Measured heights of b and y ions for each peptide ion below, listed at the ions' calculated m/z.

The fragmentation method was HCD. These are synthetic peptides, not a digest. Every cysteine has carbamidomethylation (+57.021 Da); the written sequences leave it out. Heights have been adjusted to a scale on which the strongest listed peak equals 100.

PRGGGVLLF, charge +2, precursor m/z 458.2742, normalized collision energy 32
166.086 | 29 <y1> / 254.161 | 1 <b2> / 262.651 | 1 <b6^2> / 279.170 | 12 <y2> / 319.193 | 2 <b7^2> /
425.226 | 2 <b5> / 524.294 | 40 <b6> / 637.378 | 100 <b7> / 750.462 | 23 <b8>

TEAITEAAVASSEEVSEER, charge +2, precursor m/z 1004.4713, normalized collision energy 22
175.119 | 3 <y1> / 302.135 | 16 <b3> / 304.162 | 5 <y2> / 415.219 | 16 <b4> / 433.204 | 5 <y3> /
520.236 | 27 <y4> / 619.305 | 5 <y5> / 645.309 | 7 <b6> / 716.346 | 22 <b7> / 748.347 | 6 <y6> /
787.383 | 29 <b8> / 877.390 | 7 <y7> / 886.452 | 36 <b9> / 957.489 | 25 <b10> / 964.422 | 28 <y8> /
1044.521 | 6 <b11> / 1051.454 | 76 <y9> / 1122.491 | 100 <y10> / 1221.559 | 48 <y11> / 1292.596 | 37 <y12> /
1363.634 | 26 <y13> / 1492.676 | 12 <y14> / 1593.724 | 27 <y15>

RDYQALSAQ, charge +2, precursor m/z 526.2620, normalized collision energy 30
147.076 | 100 <y1> / 218.114 | 46 <y2> / 305.146 | 10 <y3> / 317.651 | 7 <b5^2> / 417.709 | 3 <b7^2> /
418.230 | 9 <y4> / 634.294 | 31 <b5> / 747.378 | 34 <b6> / 834.410 | 48 <b7> / 905.448 | 57 <b8>

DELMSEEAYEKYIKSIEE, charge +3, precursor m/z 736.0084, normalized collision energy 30
148.060 | 15 <y1> / 245.077 | 100 <b2> / 277.103 | 6 <y2> / 358.161 | 34 <b3> / 390.187 | 2 <y3> /
477.219 | 3 <y4> / 489.201 | 2 <b4> / 605.314 | 11 <y5> / 651.335 | 3 <y10^2> / 686.853 | 4 <y11^2> /
718.398 | 5 <y6> / 751.375 | 7 <y12^2> / 815.896 | 9 <y13^2> / 859.412 | 54 <y14^2> / 881.461 | 6 <y7> /
924.932 | 42 <y15^2> / 981.474 | 21 <y16^2> / 1009.556 | 5 <y8> / 1138.599 | 2 <y9> / 1301.662 | 3 <y10>

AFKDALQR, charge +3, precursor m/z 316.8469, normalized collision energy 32
175.119 | 61 <y1> / 219.113 | 5 <b2> / 303.178 | 69 <y2> / 365.714 | 2 <y6^2> / 416.262 | 20 <y3> /
462.235 | 10 <b4> / 487.299 | 53 <y4> / 533.272 | 8 <b5> / 602.326 | 100 <y5> / 730.421 | 10 <y6>

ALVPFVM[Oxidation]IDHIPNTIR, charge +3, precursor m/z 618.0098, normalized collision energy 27
175.119 | 1 <y1> / 185.128 | 37 <b2> / 284.197 | 9 <b3> / 300.677 | 2 <y5^2> / 600.346 | 25 <y5> /
613.322 | 3 <y10^2> / 662.856 | 7 <y11^2> / 713.430 | 3 <y6> / 736.390 | 7 <y12^2> / 784.916 | 100 <y13^2> /
834.451 | 11 <y14^2> / 850.489 | 3 <y7> / 965.516 | 3 <y8> / 1078.600 | 1 <y9>

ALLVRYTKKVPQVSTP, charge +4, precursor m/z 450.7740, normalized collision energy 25
116.071 | 100 <y1> / 185.128 | 21 <b2> / 217.118 | 2 <y2> / 298.213 | 3 <b3> / 466.626 | 2 <b12^3> /
499.649 | 4 <b13^3> / 528.659 | 7 <b14^3> / 539.323 | 1 <y14^3> / 562.342 | 11 <b15^3> / 586.879 | 3 <b10^2> /
699.435 | 6 <b12^2> / 748.969 | 6 <b13^2> / 751.938 | 6 <y13^2> / 792.485 | 4 <b14^2>

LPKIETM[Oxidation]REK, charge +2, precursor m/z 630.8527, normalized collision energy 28
147.113 | 4 <y1> / 211.144 | 9 <b2> / 339.239 | 15 <b3> / 432.257 | 2 <y3> / 452.323 | 11 <b4> /
461.737 | 4 <y7^2> / 525.784 | 37 <y8^2> / 557.800 | 6 <b9^2> / 574.311 | 100 <y9^2> / 579.292 | 2 <y4> /
581.366 | 5 <b5> / 680.340 | 6 <y5> / 809.382 | 21 <y6> / 922.466 | 19 <y7> / 1050.561 | 14 <y8>

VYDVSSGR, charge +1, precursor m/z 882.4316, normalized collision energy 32
175.119 | 16 <y1> / 232.140 | 5 <y2> / 263.139 | 4 <b2> / 378.166 | 44 <b3> / 406.204 | 9 <y4> /
477.234 | 4 <b4> / 505.273 | 100 <y5> / 564.266 | 3 <b5> / 620.300 | 10 <y6>

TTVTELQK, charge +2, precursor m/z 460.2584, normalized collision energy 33
147.113 | 43 <y1> / 203.103 | 52 <b2> / 259.153 | 4 <y4^2> / 275.171 | 32 <y2> / 302.171 | 4 <b3> /
388.255 | 40 <y3> / 517.298 | 21 <y4> / 618.346 | 100 <y5> / 717.414 | 88 <y6> / 818.462 | 18 <y7>

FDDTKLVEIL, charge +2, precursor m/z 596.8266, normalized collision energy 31
132.102 | 73 <y1> / 245.186 | 44 <y2> / 263.103 | 21 <b2> / 378.130 | 8 <b3> / 474.737 | 12 <b8^2> /
479.177 | 11 <b4> / 607.272 | 9 <b5> / 720.356 | 21 <b6> / 819.425 | 34 <b7> / 948.467 | 100 <b8> /
1045.578 | 8 <y9> / 1061.551 | 21 <b9>